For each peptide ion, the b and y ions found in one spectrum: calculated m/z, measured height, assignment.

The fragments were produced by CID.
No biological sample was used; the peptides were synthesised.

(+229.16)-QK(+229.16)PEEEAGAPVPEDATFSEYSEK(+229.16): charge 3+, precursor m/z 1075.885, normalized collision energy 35
358.229/40 = b1;376.276/80 = y1
471.295/50 = b4 2+;486.248/10 = y6 2+
505.318/50 = y2;535.816/70 = b5 2+
592.350/150 = y3;600.337/150 = b6 2+
635.856/100 = b7 2+;664.367/360 = b8 2+
699.885/1000 = b9 2+;715.487/60 = b2
748.411/210 = b10 2+;755.414/180 = y4
797.946/650 = b11 2+;816.386/650 = y12 2+
846.472/30 = b12 2+;865.920/30 = y13 2+
884.456/80 = y5;910.993/80 = b13 2+
914.446/160 = y14 2+;941.582/40 = b4
949.965/40 = y15 2+;968.507/380 = b14 2+
971.488/260 = y6;978.475/30 = y16 2+
1004.025/170 = b15 2+;1013.994/30 = y17 2+
1054.549/60 = b16 2+;1118.557/160 = y7
1128.083/80 = b17 2+;1171.599/40 = b18 2+
1199.667/50 = b6;1219.604/130 = y8
1236.121/70 = b19 2+;1256.084/30 = y21 2+
1270.704/70 = b7;1290.641/200 = y9
1317.652/80 = b20 2+;1327.726/50 = b8
1361.168/40 = b21 2+;1398.763/440 = b9
1405.668/90 = y10;1425.690/70 = b22 2+
1434.713/50 = y22 2+;1534.711/130 = y11
1594.884/300 = b11;1631.764/560 = y12
1730.832/20 = y13;1820.979/10 = b13
1827.885/120 = y14

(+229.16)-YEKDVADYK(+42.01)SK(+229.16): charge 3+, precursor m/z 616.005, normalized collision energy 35
317.210/110 = y3 2+;325.689/20 = b3 2+
376.276/360 = y1;383.203/30 = b4 2+
398.742/160 = y4 2+;432.737/70 = b5 2+
456.255/110 = y5 2+;463.308/1000 = y2
468.255/60 = b6 2+;491.774/120 = y6 2+
522.276/50 = b2;525.769/150 = b7 2+
541.308/50 = y7 2+;598.822/210 = y8 2+
607.301/310 = b8 2+;633.413/420 = y3
650.371/60 = b3;692.353/570 = b9 2+
727.390/90 = y10 2+;735.869/120 = b10 2+
765.398/90 = b4;796.477/120 = y4
864.466/110 = b5;911.504/100 = y5
935.504/130 = b6;982.541/90 = y6
1050.531/120 = b7;1213.594/30 = b8

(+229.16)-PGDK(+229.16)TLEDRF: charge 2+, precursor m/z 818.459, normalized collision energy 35
322.187/382 = y2;384.244/44 = b2
437.214/353 = y3;479.292/29 = b5 2+
499.271/1000 = b3;535.834/15 = b6 2+
566.257/29 = y4;569.327/721 = y7 2+
600.355/74 = b7 2+;626.840/44 = y8 2+
657.869/427 = b8 2+;679.341/44 = y5
735.919/838 = b9 2+;780.389/74 = y6
856.529/44 = b4;957.577/44 = b5
1070.661/59 = b6;1137.646/765 = y7
1199.704/353 = b7;1252.673/15 = y8
1309.695/15 = y9;1314.731/588 = b8

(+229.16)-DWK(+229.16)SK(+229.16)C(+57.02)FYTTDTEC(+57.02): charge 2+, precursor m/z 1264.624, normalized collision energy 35
531.276/10 = b2;820.860/80 = y11 2+
888.534/310 = b3;889.324/210 = y7
901.997/170 = b8 2+;952.521/100 = b9 2+
975.566/30 = b4;999.489/10 = y12 2+
1003.045/80 = b10 2+;1060.558/1000 = b11 2+
1196.423/10 = y9;1332.824/20 = b5
1553.681/10 = y10;1639.923/20 = b7
1640.713/50 = y11;1802.987/10 = b8

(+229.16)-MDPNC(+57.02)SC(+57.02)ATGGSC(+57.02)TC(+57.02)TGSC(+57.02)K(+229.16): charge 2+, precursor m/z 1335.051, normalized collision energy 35
376.276/30 = y1;476.238/1000 = b2
536.306/50 = y2;573.290/20 = b3
623.338/50 = y3;673.789/10 = y10 2+
680.360/130 = y4;687.333/50 = b4
781.408/110 = y5;847.364/70 = b5
868.357/10 = y14 2+;934.396/100 = b6
941.438/120 = y6;991.888/20 = y16 2+
1042.486/160 = y7;1048.910/40 = y17 2+
1094.427/140 = b7;1097.436/150 = y18 2+
1154.950/70 = y19 2+;1165.464/230 = b8
1202.516/180 = y8;1266.511/240 = b9
1289.549/680 = y9;1323.533/80 = b10
1346.570/150 = y10;1380.554/60 = b11
1403.591/420 = y11;1467.586/70 = b12
1504.639/220 = y12;1575.676/210 = y13
1627.617/60 = b13;1728.665/40 = b14
1735.707/100 = y14;1822.739/120 = y15
1888.695/50 = b15;1982.770/60 = y16
1989.743/30 = b16

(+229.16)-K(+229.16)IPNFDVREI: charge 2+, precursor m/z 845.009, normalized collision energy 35
417.246/20 = y3;516.314/850 = y4
529.842/10 = b5 2+;587.428/380 = b1
631.341/20 = y5;636.889/30 = b7 2+
700.512/230 = b2;714.940/150 = b8 2+
778.409/30 = y6;779.461/180 = b9 2+
797.565/10 = b3;911.608/30 = b4
989.505/180 = y8;1058.676/20 = b5
1102.589/80 = y9;1173.703/1000 = b6
1272.772/20 = b7

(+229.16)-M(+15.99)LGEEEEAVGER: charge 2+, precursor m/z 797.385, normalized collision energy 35
304.162/20 = y2;361.183/160 = y3
377.206/220 = b1;460.251/120 = y4
490.290/130 = b2;531.289/1000 = y5
547.311/70 = b3;609.286/10 = y11 2+
660.331/670 = y6;676.354/240 = b4
805.396/160 = b5;918.416/570 = y8
934.439/330 = b6;1047.459/110 = y9
1063.482/420 = b7;1104.480/640 = y10
1134.519/230 = b8;1217.564/630 = y11
1233.587/300 = b9;1290.609/20 = b10
1419.651/210 = b11

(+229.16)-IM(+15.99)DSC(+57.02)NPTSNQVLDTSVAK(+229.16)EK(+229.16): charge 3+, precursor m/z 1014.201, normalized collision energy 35
376.276/143 = y1;467.310/71 = y4 2+
505.318/143 = y2;605.317/286 = b3
610.884/714 = y7 2+;668.398/143 = y8 2+
724.940/143 = y9 2+;774.474/71 = y10 2+
838.503/71 = y11 2+;852.379/71 = b5
862.576/143 = y3;895.525/71 = y12 2+
933.613/357 = y4;939.041/143 = y13 2+
966.422/428 = b6;1032.682/143 = y5
1038.091/286 = y15 2+;1119.714/143 = y6
1164.523/71 = b8;1218.644/1000 = y18 2+
1220.761/214 = y7;1268.643/214 = b19 2+
1276.157/71 = y19 2+;1333.164/286 = b20 2+
1335.788/214 = y8;1349.675/71 = y20 2+
1448.872/214 = y9;1547.941/71 = y10
1820.836/143 = b14

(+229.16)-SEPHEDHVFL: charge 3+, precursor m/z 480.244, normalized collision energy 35
279.170/340 = y2;340.682/50 = b4 2+
378.239/50 = y3;405.203/60 = b5 2+
446.245/770 = b2;448.717/340 = y7 2+
462.717/80 = b6 2+;497.243/600 = y8 2+
515.298/10 = y4;531.246/620 = b7 2+
543.298/20 = b3;561.764/10 = y9 2+
580.780/1000 = b8 2+;630.325/20 = y5
654.315/370 = b9 2+;759.367/40 = y6
809.399/10 = b5;924.426/20 = b6